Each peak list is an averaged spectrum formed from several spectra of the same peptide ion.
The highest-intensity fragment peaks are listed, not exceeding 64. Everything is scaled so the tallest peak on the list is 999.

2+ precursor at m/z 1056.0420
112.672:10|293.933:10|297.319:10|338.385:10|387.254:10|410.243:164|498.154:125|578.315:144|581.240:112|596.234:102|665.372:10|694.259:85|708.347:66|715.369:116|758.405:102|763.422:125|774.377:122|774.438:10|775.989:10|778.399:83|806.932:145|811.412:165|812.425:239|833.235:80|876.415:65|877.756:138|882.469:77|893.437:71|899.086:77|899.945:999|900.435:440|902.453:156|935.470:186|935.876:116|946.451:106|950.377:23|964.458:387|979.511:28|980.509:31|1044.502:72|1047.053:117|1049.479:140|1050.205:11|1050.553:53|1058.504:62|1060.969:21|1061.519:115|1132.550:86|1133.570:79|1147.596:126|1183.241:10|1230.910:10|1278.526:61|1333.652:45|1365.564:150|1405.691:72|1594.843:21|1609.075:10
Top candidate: LQAPPAEADAPAPAPPVEDVR, high, 99%
Explained intensity: 59%
Explained peaks: b4 410.243, b6 578.315, b8 778.399, y7 811.412, b9-NH3 876.415, y8 882.469, b9 893.437, y18++ 899.945, y18++ 13C 900.435, y19++ 935.470, b10-H2O 946.451, b10 964.458, y9 979.511, y9 13C 980.509, b11-NH3 1044.502, precursor-H2O++ 1047.053, y10 1050.553, b11 1061.519, b12 1132.550, b12 13C 1133.570, y11 1147.596, y13 1333.652

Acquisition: Sample from Zea mays. For these spectra the fragmentation method was CID.